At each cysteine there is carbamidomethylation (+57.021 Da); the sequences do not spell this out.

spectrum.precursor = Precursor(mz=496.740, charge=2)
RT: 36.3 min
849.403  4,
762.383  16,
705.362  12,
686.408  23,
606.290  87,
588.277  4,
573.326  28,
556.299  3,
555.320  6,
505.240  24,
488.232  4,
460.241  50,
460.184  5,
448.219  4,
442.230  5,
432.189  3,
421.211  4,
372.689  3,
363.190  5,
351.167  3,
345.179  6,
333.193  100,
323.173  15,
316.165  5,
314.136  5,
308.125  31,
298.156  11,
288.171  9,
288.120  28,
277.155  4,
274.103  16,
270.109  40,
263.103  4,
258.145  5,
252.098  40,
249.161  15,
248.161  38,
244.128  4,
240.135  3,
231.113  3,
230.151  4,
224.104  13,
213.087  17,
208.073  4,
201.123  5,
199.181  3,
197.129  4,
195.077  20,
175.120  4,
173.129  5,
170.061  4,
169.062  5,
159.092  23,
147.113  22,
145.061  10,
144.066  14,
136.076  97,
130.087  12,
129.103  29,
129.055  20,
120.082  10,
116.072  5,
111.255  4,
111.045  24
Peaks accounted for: 147.113 [y1], 333.193 [y2], 448.219 [y3], 505.240 [y4], 606.290 [y5], 705.362 [y6], 762.383 [y7], 849.403 [y8], 144.066 [b1], 288.120 [b3], 488.232 [b5], 129.103 [y1-H2O], 130.087 [y1-NH3], 316.165 [y2-NH3], 588.277 [y5-H2O], 372.689 [y7-H2O^2], 213.087 [b2-H2O], 270.109 [b3-H2O], 116.072 [a1], 460.241 [a5], 145.061 [internal-SG], 173.129 [internal-VT-CO], 201.123 [internal-VT], 240.135 [internal-GVT-H2O], 244.128 [internal-SGV], 258.145 [internal-GVT], 274.103 [internal-TGD], 345.179 [internal-SGVT], 460.184 [internal-TGDW], 159.092 [imm(W)]
Putative peptide: [Acetyl]-TSGVTGDWK - 99%
Intensity explained: 54%
Bonds covered: 8 of 8
Organism: Homo sapiens

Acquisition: The origin of the sample is Homo sapiens. Peptide fragmentation: HCD.